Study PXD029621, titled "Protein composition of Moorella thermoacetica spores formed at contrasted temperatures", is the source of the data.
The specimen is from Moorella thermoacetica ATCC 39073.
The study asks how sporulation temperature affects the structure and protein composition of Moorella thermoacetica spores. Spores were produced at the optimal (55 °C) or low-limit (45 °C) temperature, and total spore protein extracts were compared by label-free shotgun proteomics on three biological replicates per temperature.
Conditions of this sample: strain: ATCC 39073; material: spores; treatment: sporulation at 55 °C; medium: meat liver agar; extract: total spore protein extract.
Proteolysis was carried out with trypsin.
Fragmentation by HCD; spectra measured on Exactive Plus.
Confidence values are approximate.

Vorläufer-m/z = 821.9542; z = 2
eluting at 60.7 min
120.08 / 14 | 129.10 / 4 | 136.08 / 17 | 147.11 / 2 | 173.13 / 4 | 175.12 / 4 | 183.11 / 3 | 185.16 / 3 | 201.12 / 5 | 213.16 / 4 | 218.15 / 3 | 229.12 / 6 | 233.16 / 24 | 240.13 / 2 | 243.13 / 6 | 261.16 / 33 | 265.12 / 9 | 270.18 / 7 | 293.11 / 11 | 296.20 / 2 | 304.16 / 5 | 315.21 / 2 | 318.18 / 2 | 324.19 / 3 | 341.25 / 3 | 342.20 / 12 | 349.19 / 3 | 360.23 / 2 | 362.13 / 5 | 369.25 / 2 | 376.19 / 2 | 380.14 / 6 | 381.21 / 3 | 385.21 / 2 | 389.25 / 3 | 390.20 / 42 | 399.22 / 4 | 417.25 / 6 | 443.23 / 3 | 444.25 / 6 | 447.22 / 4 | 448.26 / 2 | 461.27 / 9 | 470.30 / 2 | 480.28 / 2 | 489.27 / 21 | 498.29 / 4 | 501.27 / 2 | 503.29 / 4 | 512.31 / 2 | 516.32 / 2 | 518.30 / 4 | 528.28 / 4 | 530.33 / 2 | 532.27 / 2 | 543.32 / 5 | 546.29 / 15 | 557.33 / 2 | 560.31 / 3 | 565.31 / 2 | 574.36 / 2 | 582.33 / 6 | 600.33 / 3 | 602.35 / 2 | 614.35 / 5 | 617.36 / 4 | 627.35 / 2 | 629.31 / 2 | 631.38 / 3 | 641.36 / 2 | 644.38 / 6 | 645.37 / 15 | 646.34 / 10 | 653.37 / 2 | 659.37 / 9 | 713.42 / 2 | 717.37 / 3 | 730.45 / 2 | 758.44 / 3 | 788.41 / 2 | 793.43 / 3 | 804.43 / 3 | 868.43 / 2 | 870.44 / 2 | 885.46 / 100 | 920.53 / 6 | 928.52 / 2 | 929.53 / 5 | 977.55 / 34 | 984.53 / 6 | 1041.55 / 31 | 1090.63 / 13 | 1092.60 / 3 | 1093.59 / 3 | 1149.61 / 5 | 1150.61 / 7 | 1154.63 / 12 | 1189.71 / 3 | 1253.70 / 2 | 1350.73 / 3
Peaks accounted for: [(175.12, "y1"), (646.34, "y5"), (717.37, "y6"), (788.41, "y7"), (885.46, "y8"), (984.53, "y9"), (1041.55, "y10"), (1154.63, "y11"), (1253.70, "y12"), (627.35, "y12^2"), (261.16, "b2"), (390.20, "b3"), (489.27, "b4"), (602.35, "b5"), (659.37, "b6"), (758.44, "b7"), (582.33, "y5-64"), (629.31, "y5-17"), (653.37, "y6-64"), (868.43, "y8-17"), (920.53, "y9-64"), (977.55, "y10-64"), (1090.63, "y11-64"), (641.36, "b6-18"), (233.16, "a2"), (461.27, "a4"), (574.36, "a5"), (631.38, "a6"), (185.16, "int(VI-28)"), (201.12, "int(EV-28)"), (213.16, "int(VI)"), (229.12, "int(EV)"), (240.13, "int(PAA)"), (243.13, "int(LE)"), (270.18, "int(VIG)"), (324.19, "int(LEV-18)"), (342.20, "int(LEV)"), (369.25, "int(VIGV)"), (399.22, "int(EVIG)"), (120.08, "immonium F")]
Sequence: FLEVIGVPAAPQM[Oxidation]VR 99%
Elemental formula: C75H123N19O20S | Error: +1.6 ppm | Measured neutral mass: 1641.894 Da
Probable second peptide in the scan: YESLGYGNLPVVMAK, 2+, precursor 820.92. Ions: y1 147.11, y2 218.15, b2 293.11, y3 349.19, b3 380.14, y4 448.26, y6 644.38, y9 928.52